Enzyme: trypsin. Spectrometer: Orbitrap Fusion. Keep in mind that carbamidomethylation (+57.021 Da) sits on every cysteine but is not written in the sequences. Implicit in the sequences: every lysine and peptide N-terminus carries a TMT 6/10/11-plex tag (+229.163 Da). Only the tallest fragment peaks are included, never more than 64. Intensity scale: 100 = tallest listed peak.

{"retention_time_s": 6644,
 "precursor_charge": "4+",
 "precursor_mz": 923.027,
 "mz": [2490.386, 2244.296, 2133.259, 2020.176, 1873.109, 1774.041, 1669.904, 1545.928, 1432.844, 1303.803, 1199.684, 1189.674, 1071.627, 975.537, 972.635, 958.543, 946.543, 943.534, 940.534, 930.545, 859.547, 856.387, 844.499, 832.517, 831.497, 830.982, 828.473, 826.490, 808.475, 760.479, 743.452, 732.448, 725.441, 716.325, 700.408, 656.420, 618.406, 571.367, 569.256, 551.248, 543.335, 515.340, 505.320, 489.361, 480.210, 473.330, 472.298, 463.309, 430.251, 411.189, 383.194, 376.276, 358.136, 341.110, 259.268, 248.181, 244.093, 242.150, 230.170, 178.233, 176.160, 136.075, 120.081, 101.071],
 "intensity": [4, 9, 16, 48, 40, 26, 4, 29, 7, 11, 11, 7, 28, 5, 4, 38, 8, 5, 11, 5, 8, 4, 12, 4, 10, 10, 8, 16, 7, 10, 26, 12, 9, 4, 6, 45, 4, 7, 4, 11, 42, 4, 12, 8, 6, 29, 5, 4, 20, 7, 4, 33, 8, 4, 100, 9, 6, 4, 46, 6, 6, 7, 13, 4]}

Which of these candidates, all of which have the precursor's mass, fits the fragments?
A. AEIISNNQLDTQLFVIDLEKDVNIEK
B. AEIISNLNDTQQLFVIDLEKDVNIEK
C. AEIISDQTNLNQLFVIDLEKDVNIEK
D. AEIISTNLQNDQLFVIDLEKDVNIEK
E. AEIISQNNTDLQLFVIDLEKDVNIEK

D = AEIISTNLQNDQLFVIDLEKDVNIEK. b and y ions matched in the spectrum: 18 for A, 19 for B, 18 for C, 23 for D and 18 for E.

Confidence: 90%
Peak assignments: 101.071 = imm(Q) | 120.081 = imm(F) | 230.170 = whole tag | 242.150 = int. LQ | 244.093 = int. DQ | 358.136 = int. QND | 376.276 = y1 | 430.251 = b2 | 505.320 = y2 | 515.340 = a3 | 543.335 = b3 | 618.406 = y3 | 656.420 = b4 | 725.441 = b5-H2O | 732.448 = y4 | 743.452 = b5 | 826.490 = b6-H2O | 830.982 = y10 2+ | 844.499 = b6 | 930.545 = a7 | 940.534 = b7-H2O | 946.543 = y6 | 958.543 = b7 | 1071.627 = b8 | 1199.684 = b9 | 1303.803 = y7 | 1432.844 = y8 | 1545.928 = y9 | 1669.904 = b13 | 1774.041 = y11 | 1873.109 = y12 | 2020.176 = y13 | 2133.259 = y14 | 2244.296 = y15-NH3 | 2490.386 = y17